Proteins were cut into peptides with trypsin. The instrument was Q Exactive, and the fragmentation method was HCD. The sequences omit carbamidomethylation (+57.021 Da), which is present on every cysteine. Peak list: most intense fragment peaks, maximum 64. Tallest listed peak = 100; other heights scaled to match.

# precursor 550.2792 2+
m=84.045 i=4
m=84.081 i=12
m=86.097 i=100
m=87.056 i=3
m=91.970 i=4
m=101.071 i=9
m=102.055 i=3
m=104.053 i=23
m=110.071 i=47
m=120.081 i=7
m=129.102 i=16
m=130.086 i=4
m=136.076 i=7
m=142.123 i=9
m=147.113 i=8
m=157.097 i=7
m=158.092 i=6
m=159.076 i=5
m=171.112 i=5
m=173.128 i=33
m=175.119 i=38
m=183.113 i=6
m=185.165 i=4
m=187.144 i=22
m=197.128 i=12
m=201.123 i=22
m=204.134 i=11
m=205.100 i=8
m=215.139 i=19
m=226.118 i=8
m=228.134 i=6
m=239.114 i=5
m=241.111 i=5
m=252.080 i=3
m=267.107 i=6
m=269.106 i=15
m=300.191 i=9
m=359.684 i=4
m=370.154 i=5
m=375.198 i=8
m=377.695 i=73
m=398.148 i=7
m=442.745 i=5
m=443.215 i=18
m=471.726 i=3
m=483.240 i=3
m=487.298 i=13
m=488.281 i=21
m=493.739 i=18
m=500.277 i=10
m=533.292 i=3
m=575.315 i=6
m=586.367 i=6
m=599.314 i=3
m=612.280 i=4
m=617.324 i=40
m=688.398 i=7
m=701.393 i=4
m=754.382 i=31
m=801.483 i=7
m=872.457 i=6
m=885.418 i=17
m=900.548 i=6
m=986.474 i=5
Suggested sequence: ITMHELAER [0.90]
PTMs: none; Molecular formula: C46H78N14O15S; Theoretical neutral mass: 1098.5492 Da; Precursor mass error: -4.8 ppm; Share of listed intensity explained: 66%; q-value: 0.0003
Peaks accounted for:
m=84.045 i=4 [immonium E-H2O]
m=84.081 i=12 [n/a]
m=86.097 i=100 [immonium L/I]
m=87.056 i=3 [n/a]
m=91.970 i=4 [n/a]
m=101.071 i=9 [n/a]
m=102.055 i=3 [immonium E]
m=104.053 i=23 [immonium M]
m=110.071 i=47 [immonium H]
m=120.081 i=7 [n/a]
m=129.102 i=16 [n/a]
m=130.086 i=4 [n/a]
m=136.076 i=7 [n/a]
m=142.123 i=9 [n/a]
m=147.113 i=8 [n/a]
m=157.097 i=7 [n/a]
m=158.092 i=6 [y(1)-NH3]
m=159.076 i=5 [n/a]
m=171.112 i=5 [n/a]
m=173.128 i=33 [n/a]
m=175.119 i=38 [y(1)]
m=183.113 i=6 [n/a]
m=185.165 i=4 [n/a]
m=187.144 i=22 [a(2)]
m=197.128 i=12 [b(2)-H2O]
m=201.123 i=22 [n/a]
m=204.134 i=11 [n/a]
m=205.100 i=8 [n/a]
m=215.139 i=19 [b(2)]
m=226.118 i=8 [n/a]
m=228.134 i=6 [n/a]
m=239.114 i=5 [internal HE-CO]
m=241.111 i=5 [internal MH-CO]
m=252.080 i=3 [n/a]
m=267.107 i=6 [internal HE]
m=269.106 i=15 [internal MH]
m=300.191 i=9 [n/a]
m=359.684 i=4 [n/a]
m=370.154 i=5 [internal TMH]
m=375.198 i=8 [y(3)]
m=377.695 i=73 [y(6)^2+]
m=398.148 i=7 [internal MHE]
m=442.745 i=5 [n/a]
m=443.215 i=18 [y(7)^2+]
m=471.726 i=3 [n/a]
m=483.240 i=3 [b(4)]
m=487.298 i=13 [n/a]
m=488.281 i=21 [y(4)]
m=493.739 i=18 [y(8)^2+]
m=500.277 i=10 [n/a]
m=533.292 i=3 [n/a]
m=575.315 i=6 [n/a]
m=586.367 i=6 [n/a]
m=599.314 i=3 [y(5)-H2O]
m=612.280 i=4 [b(5)]
m=617.324 i=40 [y(5)]
m=688.398 i=7 [n/a]
m=701.393 i=4 [n/a]
m=754.382 i=31 [y(6)]
m=801.483 i=7 [n/a]
m=872.457 i=6 [n/a]
m=885.418 i=17 [y(7)]
m=900.548 i=6 [n/a]
m=986.474 i=5 [y(8)]